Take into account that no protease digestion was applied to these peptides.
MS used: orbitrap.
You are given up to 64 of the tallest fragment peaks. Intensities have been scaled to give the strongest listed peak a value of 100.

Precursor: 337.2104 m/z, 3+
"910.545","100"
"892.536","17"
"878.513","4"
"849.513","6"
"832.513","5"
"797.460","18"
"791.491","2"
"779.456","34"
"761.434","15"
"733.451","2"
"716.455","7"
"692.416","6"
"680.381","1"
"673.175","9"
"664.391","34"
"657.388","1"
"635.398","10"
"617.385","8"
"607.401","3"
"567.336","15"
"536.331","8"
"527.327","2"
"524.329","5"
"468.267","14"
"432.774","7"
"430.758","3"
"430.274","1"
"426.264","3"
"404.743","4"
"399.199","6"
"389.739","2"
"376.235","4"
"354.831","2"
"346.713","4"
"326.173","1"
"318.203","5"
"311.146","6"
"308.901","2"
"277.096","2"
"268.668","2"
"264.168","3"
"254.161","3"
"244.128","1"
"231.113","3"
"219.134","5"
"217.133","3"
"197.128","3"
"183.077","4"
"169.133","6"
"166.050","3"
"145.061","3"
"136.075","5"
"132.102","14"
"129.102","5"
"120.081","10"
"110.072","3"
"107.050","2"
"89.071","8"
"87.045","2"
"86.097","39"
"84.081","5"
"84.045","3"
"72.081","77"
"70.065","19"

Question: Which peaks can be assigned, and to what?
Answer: y_1 +L at 132.102; y_2 +S at 219.134; y_7 at 657.388; y_9 +PR at 910.545; b_2 +VP at 197.128; b_6 at 635.398; b_6 2+ at 318.203; b_8 +VG at 791.491; b_9 +S at 878.513; y_9-H2O at 892.536; b_6-H2O at 617.385; b_7-H2O at 716.455; b_9-H2O 2+ at 430.758; a_2 at 169.133; a_6 at 607.401; internal GS at 145.061; internal VGS at 244.128; internal PR at 254.161; internal PRGPK at 536.331; imm. P at 70.065; imm. V at 72.081; imm. K-NH3 at 84.081; imm. L/I at 86.097

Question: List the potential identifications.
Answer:
1. VPRGPKVGSL (almost certain)

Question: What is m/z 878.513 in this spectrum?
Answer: The peak at m/z 878.513 is b_9: the first 9 residues (VPRGPKVGS), charge 1+.

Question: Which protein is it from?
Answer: Golgin subfamily A member 3 (GOLGA3, Q08378), residues 217 to 226.

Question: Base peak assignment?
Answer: The annotation at m/z 910.545 is y_9, which stands for the last 9 residues (PRGPKVGSL), charge 1+.

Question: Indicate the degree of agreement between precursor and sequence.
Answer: Theoretical m/z 337.2099; mass error +1.3 ppm.